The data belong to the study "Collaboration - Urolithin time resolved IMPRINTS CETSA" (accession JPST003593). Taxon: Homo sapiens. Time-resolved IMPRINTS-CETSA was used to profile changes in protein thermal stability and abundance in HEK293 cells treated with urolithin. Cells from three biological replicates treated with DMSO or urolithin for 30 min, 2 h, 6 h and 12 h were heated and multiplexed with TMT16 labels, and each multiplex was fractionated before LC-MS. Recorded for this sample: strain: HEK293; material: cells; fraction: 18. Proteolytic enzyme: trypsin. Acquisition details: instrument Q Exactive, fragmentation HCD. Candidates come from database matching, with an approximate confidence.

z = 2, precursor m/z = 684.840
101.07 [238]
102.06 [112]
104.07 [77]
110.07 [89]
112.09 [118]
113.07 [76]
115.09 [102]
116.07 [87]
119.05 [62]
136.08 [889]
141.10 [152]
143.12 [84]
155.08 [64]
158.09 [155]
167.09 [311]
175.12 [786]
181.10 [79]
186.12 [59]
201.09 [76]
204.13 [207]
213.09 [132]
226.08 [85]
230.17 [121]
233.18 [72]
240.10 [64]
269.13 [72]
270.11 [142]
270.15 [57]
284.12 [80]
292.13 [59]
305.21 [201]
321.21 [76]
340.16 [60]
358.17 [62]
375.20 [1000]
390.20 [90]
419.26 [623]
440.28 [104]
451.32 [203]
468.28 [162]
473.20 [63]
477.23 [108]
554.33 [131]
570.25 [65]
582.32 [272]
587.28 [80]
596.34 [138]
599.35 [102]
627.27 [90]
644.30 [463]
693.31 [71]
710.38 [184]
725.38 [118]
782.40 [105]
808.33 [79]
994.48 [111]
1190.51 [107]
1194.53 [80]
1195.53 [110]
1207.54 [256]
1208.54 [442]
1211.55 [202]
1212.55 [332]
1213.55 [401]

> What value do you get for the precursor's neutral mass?
Using (m/z − 1.00728) × 2, the mass is 1367.665 Da.

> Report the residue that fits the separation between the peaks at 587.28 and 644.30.
The residue mass of glycine (G) is 57.02, which matches the gap of 57.02.

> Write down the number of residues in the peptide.
9 residues in total.

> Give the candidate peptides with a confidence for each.
* [TMTpro]-YQEGPDAER (prob. 0.99)

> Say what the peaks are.
175.12: y1 +R, 375.20: y3 +AE, 587.28: y5 +PD, 644.30: y6 +G, 468.28: b1 +[TMTpro]-Y, 596.34: b2 +Q, 725.38: b3 +E, 782.40: b4 +G, 994.48: b6 +PD, 158.09: y1-NH3, 358.17: y3-NH3, 473.20: y4-NH3, 570.25: y5-NH3, 627.27: y6-NH3, 440.28: a1, 270.11: int. GPD, 284.12: int. EGP, 101.07: imm Q, 102.06: imm E, 112.09: imm R-NH3, 136.08: imm Y, 305.21: intact tag